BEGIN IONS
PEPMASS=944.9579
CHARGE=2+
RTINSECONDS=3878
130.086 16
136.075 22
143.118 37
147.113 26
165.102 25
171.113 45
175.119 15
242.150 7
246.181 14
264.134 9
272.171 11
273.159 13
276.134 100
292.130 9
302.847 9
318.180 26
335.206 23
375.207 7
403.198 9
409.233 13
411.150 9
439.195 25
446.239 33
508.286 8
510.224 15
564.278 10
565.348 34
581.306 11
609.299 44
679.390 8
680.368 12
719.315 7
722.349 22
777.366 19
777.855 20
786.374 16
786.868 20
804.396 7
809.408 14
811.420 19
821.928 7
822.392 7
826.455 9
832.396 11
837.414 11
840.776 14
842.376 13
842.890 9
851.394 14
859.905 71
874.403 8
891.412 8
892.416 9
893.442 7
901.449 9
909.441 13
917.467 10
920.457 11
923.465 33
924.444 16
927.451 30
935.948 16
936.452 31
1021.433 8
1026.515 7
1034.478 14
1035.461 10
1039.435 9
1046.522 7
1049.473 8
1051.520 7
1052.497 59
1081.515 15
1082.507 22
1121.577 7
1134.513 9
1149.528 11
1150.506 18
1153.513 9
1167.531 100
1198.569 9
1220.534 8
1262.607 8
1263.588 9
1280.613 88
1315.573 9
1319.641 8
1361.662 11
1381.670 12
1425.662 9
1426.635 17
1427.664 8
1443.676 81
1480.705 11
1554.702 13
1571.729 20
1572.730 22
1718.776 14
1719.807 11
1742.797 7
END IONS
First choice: AVFQYIDENQ(deam)DRYVK
Reliability: highly likely, 95%
Alternatives: -
Calculated mass: 1887.9003 Da
Matched intensity: 67%
Protein match: Cytosolic non-specific dipeptidase (Cndp2, Q9D1A2)
Residues: 6-20
Precursor neutral mass: 1887.901 Da
Interpreted peaks:
ion	m/z
int(FQ)	276.134
y9	1167.531
y10	1280.613
y11	1443.676
y13^2+	859.905
y8	1052.497
b2	171.113
b5	609.299
a2	143.118
y4	565.348
y7	923.465
b4	446.239
p-NH3^2+	936.452
y1	147.113
b3	318.180
int(FQY)	439.195
y12 isotope	1572.730
y11^2+	722.349
immonium Y	136.075
y12	1571.729
y12-NH3^2+	777.855
y12-H2O^2+	777.366
y9-NH3	1150.506
y11-NH3	1426.635
y1-NH3	130.086
p-H2O^2+	935.948
y12^2+	786.374
y13	1718.776
y8-H2O	1034.478
y6	809.408
y13-NH3^2+	851.394
y2	246.181
y12-NH3	1554.702
y14^2+	909.441
y5	680.368
a5	581.306
y9-H2O	1149.528
b7	837.414
y8-NH3	1035.461
int(QY-CO)	264.134
y11-H2O	1425.662
int(QY)	292.130
y10-NH3	1263.588
y10-H2O	1262.607
b14	1742.797

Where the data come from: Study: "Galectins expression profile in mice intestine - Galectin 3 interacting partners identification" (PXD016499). The sample was sourced from Mus musculus. Sample conditions: strain: C57BL/6; material: jejunum enterocytes. For digestion, trypsin was used. Precursors were fragmented using HCD.